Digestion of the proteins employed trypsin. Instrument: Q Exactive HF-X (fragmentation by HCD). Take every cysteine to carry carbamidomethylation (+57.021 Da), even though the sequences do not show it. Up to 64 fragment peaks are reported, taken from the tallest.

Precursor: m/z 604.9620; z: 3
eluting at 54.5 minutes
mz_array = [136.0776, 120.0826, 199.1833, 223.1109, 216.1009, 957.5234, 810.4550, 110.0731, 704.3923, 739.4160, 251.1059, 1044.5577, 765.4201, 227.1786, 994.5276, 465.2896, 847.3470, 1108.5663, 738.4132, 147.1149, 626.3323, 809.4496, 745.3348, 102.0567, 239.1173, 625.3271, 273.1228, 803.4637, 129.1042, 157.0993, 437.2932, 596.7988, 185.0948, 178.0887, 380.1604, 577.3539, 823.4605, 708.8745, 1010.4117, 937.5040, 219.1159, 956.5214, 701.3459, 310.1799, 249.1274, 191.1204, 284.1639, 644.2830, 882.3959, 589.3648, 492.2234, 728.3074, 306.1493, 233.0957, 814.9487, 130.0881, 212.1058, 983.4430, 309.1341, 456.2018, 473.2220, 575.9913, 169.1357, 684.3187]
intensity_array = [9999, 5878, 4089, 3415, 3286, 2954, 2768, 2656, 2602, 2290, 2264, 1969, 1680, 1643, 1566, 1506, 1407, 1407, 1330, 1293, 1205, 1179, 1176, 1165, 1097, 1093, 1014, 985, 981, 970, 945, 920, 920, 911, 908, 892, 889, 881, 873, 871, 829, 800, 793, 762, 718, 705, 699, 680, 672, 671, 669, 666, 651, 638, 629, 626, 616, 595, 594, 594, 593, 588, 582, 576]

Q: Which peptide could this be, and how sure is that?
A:
  NGHFFEDYVDTDLLK	99%

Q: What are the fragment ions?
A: immonium E 102.0567, immonium H 110.0731, immonium F 120.0826, y1-H2O 129.1042, y1-NH3 130.0881, immonium Y 136.0776, y1 147.1149, b3 309.1341, b4 456.2018, y5 589.3648, y10-H2O^2 596.7988, y6 704.3923, y7 803.4637, b7 847.3470, b8 1010.4117

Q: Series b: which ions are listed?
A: b3, b4, b7 and b8.